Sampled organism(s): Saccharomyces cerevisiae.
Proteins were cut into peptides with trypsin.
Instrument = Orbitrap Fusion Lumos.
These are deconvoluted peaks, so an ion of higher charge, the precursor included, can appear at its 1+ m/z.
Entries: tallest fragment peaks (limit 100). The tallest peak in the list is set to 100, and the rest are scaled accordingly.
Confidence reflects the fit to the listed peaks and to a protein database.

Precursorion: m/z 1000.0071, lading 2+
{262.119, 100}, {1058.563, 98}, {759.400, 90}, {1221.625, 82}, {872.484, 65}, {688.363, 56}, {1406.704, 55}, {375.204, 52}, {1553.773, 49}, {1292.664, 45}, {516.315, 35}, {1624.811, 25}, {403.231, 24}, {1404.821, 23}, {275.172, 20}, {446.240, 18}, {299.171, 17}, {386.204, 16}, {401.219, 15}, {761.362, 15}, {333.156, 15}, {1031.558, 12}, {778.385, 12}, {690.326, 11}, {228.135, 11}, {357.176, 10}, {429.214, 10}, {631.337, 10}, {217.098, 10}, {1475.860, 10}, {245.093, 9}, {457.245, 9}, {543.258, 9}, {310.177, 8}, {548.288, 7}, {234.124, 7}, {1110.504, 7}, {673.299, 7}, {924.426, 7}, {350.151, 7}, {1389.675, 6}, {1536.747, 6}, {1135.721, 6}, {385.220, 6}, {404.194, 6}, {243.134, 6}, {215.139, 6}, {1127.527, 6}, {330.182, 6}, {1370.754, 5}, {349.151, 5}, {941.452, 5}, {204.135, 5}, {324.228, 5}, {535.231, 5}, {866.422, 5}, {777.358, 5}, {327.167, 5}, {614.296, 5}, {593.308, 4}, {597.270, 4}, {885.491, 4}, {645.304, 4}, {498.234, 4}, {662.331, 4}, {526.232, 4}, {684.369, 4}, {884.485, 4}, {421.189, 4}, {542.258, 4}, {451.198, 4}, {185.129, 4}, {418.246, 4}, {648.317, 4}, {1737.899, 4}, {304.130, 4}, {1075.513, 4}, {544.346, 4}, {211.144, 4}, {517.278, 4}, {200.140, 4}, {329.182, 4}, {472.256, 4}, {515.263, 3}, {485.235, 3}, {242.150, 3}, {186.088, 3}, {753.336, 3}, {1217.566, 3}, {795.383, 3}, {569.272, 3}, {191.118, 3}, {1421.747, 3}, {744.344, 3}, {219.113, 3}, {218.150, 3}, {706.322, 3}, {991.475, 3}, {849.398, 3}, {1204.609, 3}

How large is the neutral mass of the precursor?
1998.000 Da, where the mass equals 2 times (m/z − 1.00728).

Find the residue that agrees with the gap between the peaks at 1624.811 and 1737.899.
The gap amounts to 113.088; the matching residue is leucine or isoleucine (L/I) at residue mass 113.084.

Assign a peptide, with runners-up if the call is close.
FNLAFNAYWIAGDIQGAK, probability 0.99

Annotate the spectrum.
internal LA	185.13
internal NA	186.09
internal AF-CO	191.12
y2-H2O	200.14
y2	218.15
internal AF	219.11
internal NL	228.14
a2	234.12
internal IQ	242.15
b2-NH3	245.09
b2	262.12
y3	275.17
internal NLA	299.17
internal AFN	333.16
internal NAY	349.15
internal YW	350.15
internal DIQ	357.18
b3	375.20
y4-H2O	385.22
y4-NH3	386.20
y4	403.23
internal AFNA	404.19
a4	418.25
internal AYW	421.19
b4-NH3	429.21
b4	446.24
y5	516.32
internal NAYW	535.23
b5	593.31
y6	631.34
y7	688.36
b6-NH3	690.33
y8	759.40
b7-NH3	761.36
b7	778.39
y9	872.48
b8-NH3	924.43
b8	941.45
y10	1058.56
b9-NH3	1110.50
b9	1127.53
y11-NH3	1204.61
y11	1221.63
y12	1292.66
y13-NH3	1389.68
y13	1406.70
y14-NH3	1536.75
y14	1553.77
y15	1624.81
y16	1737.90

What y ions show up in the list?
y2, y3, y4, y5, y6, y7, y8, y9, y10, y11, y12, y13, y14, y15 and y16.